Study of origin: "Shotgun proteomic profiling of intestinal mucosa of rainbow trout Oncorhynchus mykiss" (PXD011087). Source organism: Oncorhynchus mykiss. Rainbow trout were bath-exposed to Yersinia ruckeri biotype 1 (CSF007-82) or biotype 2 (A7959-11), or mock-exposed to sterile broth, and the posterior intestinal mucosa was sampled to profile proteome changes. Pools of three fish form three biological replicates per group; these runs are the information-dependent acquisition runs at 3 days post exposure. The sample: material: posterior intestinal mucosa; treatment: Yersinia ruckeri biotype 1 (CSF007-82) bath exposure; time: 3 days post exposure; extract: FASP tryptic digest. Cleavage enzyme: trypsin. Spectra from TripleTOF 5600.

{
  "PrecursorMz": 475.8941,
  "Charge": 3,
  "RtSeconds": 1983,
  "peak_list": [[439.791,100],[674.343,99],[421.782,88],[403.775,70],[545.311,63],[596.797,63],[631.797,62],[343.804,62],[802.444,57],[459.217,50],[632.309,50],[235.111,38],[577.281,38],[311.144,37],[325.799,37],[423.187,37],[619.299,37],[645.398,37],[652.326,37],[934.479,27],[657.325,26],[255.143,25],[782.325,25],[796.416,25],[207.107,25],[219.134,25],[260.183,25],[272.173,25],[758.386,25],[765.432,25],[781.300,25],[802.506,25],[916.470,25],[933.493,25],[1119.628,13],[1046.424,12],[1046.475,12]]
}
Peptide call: YAEEMKEIQER [99%]
Error: -0.1 ppm
Cleavages seen: 6 of 10
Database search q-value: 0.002
Residues whose order the peaks leave open: I8-R11
Labelled peaks: 545.311: y4, 674.343: y5, 802.444: y6, 933.493: y7, 631.797: y10++, 235.111: b2, 657.325: y5-NH3, 916.470: y7-NH3